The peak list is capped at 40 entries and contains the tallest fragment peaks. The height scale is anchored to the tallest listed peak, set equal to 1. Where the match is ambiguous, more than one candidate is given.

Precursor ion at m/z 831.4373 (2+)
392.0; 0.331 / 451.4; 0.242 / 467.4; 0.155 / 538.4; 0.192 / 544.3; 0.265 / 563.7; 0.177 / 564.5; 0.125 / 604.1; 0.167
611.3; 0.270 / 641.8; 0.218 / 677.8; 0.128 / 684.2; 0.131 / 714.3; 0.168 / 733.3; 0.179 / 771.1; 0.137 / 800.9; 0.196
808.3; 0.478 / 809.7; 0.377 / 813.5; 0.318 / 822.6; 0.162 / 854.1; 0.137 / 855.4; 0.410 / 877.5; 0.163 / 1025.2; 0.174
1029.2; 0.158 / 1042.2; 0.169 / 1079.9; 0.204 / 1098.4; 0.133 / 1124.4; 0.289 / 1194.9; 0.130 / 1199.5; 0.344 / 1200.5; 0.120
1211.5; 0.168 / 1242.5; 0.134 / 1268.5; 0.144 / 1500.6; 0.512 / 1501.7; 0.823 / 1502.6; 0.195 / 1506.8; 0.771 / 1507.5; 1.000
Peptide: [+304.2071]-SATEDNMASK[+304.2071] - 99%
PTMs: a TMTpro tag on the N-terminus and a TMTpro tag on K10
Molecular formula: C56[13C]14H118N14[15N]4O25S
Calculated monoisotopic mass: 1660.8587 Da
Matched intensity: 23%
Backbone bonds with an ion: 6 of 9
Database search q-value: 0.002
Source protein: S-methylmethionine--homocysteine S-methyltransferase BHMT2 (Bhmt2, Q91WS4)
Organism: Mus musculus
Observed mass: 1660.860 Da
Explained peaks: 392.0 -> b1 | 451.4 -> y1 | 538.4 -> y2 | 808.3 -> b5 | 822.6 -> p-H2O++ | 1098.4 -> y7 | 1124.4 -> b8 | 1199.5 -> y8 | 1200.5 -> y8 isotope | 1211.5 -> b9

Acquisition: The sample was sourced from Mus musculus. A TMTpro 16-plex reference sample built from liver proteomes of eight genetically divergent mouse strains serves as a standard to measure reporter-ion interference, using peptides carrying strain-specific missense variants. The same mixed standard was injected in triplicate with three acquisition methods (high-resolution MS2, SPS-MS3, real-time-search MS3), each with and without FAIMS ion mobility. Experimental condition: material: liver; mixed channels: liver from 8 mouse strains (129S1/SvImJ, A/J, C57BL/6J, CAST/EiJ, NOD/ShiLtJ, NZO/HlLtJ, PWK/PhJ, WSB/EiJ). Digestion was done with trypsin. Peptides were fragmented with CID and the spectra were recorded on Orbitrap Eclipse. Fragment masses are of low resolution, good to about 0.5 m/z.